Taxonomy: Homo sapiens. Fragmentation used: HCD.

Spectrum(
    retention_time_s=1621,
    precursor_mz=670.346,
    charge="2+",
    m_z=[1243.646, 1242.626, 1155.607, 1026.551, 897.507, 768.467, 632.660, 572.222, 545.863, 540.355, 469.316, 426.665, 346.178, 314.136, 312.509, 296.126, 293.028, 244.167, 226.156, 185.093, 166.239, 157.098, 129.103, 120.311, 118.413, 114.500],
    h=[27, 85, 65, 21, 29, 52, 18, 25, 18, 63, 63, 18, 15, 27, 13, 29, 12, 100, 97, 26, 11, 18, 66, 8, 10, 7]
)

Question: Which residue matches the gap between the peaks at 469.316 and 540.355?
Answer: gap=71.039; residue=alanine (A); residue mass=71.037

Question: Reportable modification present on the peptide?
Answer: No modification to report.

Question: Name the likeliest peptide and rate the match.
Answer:
- PSEEEIDAPKPK (99%)

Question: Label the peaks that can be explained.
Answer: 244.167 is y2+; 226.156 is y2-H2O+; 1242.626 is y11+; 129.103 is y1-H2O+; 1155.607 is y10+; 540.355 is y5+; 469.316 is y4+; 768.467 is y7+; 897.507 is y8+; 296.126 is b3-H2O+; 314.136 is b3+; 185.093 is b2+; 572.222 is b5+; 1026.551 is y9+; 157.098 is a2+

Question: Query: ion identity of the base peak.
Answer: The m/z 244.167 peak is y2+, meaning the last 2 residues (PK), charge 1+.

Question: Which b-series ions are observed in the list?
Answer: b2, b3 and b5.

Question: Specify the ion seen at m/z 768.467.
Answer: m/z 768.467 is identified as y7+, representing the last 7 residues (IDAPKPK), charge 1+.

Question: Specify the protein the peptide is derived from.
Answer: Nucleolar RNA helicase 2 (DDX21, Q9NR30), residues 120 to 131.